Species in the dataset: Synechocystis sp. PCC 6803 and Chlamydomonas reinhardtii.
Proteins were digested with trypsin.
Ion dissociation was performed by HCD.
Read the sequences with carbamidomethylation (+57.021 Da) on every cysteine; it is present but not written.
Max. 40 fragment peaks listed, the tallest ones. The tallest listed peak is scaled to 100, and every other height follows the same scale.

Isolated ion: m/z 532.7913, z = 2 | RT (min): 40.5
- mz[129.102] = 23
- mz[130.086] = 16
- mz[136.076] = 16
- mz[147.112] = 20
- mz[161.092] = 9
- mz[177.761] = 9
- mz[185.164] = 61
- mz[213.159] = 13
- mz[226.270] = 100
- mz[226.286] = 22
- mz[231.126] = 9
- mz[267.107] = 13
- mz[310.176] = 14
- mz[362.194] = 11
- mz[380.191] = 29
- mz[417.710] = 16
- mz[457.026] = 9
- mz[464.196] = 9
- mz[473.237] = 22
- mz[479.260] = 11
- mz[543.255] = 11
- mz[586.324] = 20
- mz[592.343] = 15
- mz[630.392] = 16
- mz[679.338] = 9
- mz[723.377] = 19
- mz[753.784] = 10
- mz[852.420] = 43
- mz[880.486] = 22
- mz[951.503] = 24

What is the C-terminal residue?
K, that is, lysine.

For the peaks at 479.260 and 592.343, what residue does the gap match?
It works out to 113.083, which fits leucine or isoleucine (L/I) (residue mass 113.084).

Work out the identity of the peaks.
147.112 is y1 +K, 310.176 is y2 +Y, 473.237 is y3 +Y, 586.324 is y4 +L, 723.377 is y5 +H, 362.194 is y5 2+, 852.420 is y6 +E, 213.159 is b2 +LV, 479.260 is b4 +EH, 592.343 is b5 +L, 129.102 is y1-H2O, 130.086 is y1-NH3, 417.710 is y6-H2O 2+, 231.126 is b4-H2O 2+, 185.164 is a2, 267.107 is int(EH), 380.191 is int(EHL), 543.255 is int(EHLY), 136.076 is immonium Y

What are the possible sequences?
LVEHLYYK, 99%

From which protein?
Eukaryotic translation initiation factor 3 subunit C (CHLRE_04g217550v5, A0A2K3DTD5, Chlamydomonas reinhardtii), residues 423 to 430.

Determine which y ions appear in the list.
y1, y2, y3, y4, y5 and y6.